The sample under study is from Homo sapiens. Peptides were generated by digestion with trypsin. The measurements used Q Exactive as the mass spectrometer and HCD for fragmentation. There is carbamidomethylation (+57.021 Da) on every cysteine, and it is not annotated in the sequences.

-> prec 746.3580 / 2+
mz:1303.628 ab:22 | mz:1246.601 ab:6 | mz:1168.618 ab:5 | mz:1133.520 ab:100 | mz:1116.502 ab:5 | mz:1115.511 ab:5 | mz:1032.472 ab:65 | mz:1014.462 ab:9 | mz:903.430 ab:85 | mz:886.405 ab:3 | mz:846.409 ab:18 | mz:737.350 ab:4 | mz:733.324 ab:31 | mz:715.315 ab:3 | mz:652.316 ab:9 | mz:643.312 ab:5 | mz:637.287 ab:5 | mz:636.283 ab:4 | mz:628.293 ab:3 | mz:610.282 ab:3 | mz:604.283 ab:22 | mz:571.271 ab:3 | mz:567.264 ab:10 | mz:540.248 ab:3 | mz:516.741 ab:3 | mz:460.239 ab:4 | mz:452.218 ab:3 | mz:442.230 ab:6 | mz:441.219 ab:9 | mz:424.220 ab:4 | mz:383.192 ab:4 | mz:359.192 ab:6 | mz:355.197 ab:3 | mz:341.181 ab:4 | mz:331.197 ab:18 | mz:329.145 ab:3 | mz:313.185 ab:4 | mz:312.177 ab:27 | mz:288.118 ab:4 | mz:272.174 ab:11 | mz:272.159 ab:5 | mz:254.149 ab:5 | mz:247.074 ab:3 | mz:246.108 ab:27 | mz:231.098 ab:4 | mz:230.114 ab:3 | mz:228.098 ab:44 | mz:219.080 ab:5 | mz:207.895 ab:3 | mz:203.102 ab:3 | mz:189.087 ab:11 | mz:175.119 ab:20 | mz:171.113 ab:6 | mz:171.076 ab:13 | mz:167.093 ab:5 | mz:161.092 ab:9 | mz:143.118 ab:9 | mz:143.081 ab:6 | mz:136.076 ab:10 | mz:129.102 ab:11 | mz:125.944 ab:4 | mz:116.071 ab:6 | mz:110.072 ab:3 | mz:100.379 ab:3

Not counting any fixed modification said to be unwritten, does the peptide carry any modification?
The answer is no.

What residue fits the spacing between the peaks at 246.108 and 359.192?
The two peaks differ by 113.084; this matches leucine or isoleucine (L/I), residue mass 113.084.

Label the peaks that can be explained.
* 175.119 = y1 +R
* 312.177 = y2 +H
* 441.219 = y3 +E
* 604.283 = y4 +Y
* 733.324 = y5 +E
* 846.409 = y6 +L
* 903.430 = y7 +G
* 452.218 = y7^2
* 1032.472 = y8 +E
* 516.741 = y8^2
* 1133.520 = y9 +T
* 567.264 = y9^2
* 1246.601 = y10 +L
* 1303.628 = y11 +G
* 652.316 = y11^2
* 189.087 = b2 +ST
* 246.108 = b3 +G
* 359.192 = b4 +L
* 460.239 = b5 +T
* 715.315 = y5-18
* 886.405 = y7-17
* 1014.462 = y8-18
* 1115.511 = y9-18
* 1116.502 = y9-17
* 643.312 = y11-18^2
* 171.076 = b2-18
* 228.098 = b3-18
* 341.181 = b4-18
* 442.230 = b5-18
* 571.271 = b6-18
* 628.293 = b7-18
* 161.092 = a2
* 331.197 = a4
* 737.350 = precursor-18^2
* 143.118 = internal GL-28
* 171.113 = internal GL
* 203.102 = internal TE-28
* 231.098 = internal TE
* 254.149 = internal TGL-18
* 272.159 = internal TGL
* 288.118 = internal TEG
* 110.072 = H immonium
* 136.076 = Y immonium

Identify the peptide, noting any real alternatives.
STGLTEGLEYEHR
Probability: 0.99